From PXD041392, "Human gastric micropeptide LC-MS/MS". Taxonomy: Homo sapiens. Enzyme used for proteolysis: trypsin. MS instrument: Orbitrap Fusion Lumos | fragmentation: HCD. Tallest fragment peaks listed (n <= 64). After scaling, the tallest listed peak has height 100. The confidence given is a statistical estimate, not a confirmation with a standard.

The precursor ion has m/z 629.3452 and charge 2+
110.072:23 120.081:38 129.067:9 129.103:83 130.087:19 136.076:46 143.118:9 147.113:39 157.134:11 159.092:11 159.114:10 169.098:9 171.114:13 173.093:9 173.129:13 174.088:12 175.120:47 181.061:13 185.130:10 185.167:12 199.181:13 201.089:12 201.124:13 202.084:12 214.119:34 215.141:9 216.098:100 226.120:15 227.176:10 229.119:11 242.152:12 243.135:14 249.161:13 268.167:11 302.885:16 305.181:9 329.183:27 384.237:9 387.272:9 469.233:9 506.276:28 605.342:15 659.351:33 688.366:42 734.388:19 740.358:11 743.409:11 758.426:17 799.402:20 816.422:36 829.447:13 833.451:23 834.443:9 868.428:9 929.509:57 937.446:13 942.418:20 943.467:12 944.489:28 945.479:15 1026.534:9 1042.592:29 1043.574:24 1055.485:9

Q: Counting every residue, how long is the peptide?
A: Length: 11 residues.

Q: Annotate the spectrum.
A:
y1 175.120
b2 216.098
b3 329.183
y3 387.272
y6 688.366
y7-NH3 799.402
y7 816.422
y8 929.509
y9 1042.592

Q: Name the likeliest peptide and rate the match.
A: {"SQILQGEDIVR": "99%"}

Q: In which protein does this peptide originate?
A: Apoptosis inhibitor 5 (API5, Q9BZZ5), residues 138 to 148.

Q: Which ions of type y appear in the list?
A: y1, y3, y6, y7, y8 and y9.

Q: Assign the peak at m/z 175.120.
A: The m/z 175.120 peak is y1, meaning the last residue (R), charge 1+.

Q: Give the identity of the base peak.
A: Ion: b2. m/z: 216.098. Corresponds to the first 2 residues (SQ), charge 1+.